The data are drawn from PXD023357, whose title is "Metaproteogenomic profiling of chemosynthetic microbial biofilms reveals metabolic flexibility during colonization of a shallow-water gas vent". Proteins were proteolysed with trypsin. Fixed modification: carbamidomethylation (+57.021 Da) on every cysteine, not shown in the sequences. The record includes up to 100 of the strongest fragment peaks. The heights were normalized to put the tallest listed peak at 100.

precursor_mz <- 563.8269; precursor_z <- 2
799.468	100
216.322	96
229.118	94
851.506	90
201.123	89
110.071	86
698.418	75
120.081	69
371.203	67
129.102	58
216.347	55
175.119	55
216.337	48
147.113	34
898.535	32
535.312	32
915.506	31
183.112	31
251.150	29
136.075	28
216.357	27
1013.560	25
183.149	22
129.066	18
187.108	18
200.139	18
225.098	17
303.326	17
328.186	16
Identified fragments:
- H immonium, 110.071
- y1-H2O+, 129.102
- y1+, 147.113
- a2+, 201.123
- int. HS, 225.098
- b2+, 229.118
- int. LH, 251.150
- b3+, 328.186
- y3+, 371.203
- y6+, 698.418
- y7+, 799.468
- y8+, 898.535
- y9+, 1013.560
Proposed peptides:
  LDVTTLLHSK | very strong, 99%
Formula: C50H87N13O16 | Precursor error: -0.1 ppm | Share of listed intensity explained: 52% | Bond coverage: 6 of 9 | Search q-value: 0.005 | Neutral mass: 1125.639 Da